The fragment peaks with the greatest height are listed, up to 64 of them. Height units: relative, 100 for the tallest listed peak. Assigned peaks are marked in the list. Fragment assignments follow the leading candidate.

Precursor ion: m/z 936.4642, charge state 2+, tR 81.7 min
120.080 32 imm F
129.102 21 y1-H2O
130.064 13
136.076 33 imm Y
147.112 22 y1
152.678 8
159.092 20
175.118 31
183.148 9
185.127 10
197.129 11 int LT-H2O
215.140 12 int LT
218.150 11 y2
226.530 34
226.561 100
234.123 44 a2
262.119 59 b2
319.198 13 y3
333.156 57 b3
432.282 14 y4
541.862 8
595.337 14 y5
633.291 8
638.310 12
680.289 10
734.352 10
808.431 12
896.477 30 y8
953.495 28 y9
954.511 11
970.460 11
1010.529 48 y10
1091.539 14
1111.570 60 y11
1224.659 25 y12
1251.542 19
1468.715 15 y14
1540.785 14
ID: NFAADELTGGPGFYLTAK
Confidence in the match: 0.99
Mods: none | Bonds covered: 13 of 17 | Neutral mass: 1870.914 Da | Stretches of unproven order: N1-F2, D5-E6, P11-F13

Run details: Recorded for this sample: material: tomb wall material. Proteins were proteolysed with trypsin. Instrument and fragmentation method: Orbitrap Exploris 480, HCD.